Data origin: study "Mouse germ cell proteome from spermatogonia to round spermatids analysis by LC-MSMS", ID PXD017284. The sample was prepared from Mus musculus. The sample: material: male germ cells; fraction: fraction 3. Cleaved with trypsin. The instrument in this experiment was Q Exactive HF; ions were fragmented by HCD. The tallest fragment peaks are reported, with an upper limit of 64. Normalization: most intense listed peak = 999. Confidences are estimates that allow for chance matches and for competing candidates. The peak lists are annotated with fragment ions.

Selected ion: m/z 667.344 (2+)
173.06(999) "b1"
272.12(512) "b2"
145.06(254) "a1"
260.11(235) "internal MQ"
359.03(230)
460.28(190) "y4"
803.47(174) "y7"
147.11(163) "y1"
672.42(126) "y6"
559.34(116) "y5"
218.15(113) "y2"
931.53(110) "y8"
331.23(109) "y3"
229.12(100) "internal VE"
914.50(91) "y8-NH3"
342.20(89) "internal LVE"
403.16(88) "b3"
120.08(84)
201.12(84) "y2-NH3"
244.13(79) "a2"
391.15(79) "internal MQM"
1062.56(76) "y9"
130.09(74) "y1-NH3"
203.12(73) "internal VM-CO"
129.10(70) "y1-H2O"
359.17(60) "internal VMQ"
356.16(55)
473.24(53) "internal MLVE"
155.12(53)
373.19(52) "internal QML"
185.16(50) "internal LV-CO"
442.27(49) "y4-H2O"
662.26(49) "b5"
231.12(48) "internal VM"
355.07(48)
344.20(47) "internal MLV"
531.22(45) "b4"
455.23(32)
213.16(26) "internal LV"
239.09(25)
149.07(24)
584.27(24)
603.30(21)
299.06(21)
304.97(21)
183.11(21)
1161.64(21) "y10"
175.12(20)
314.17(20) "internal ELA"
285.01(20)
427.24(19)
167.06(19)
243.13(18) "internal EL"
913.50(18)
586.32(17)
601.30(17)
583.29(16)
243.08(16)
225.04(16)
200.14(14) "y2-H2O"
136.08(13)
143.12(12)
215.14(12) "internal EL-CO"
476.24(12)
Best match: (carb)-EVMQMLVELAK
How sure: fairly confident
Measured neutral mass: 1332.673 Da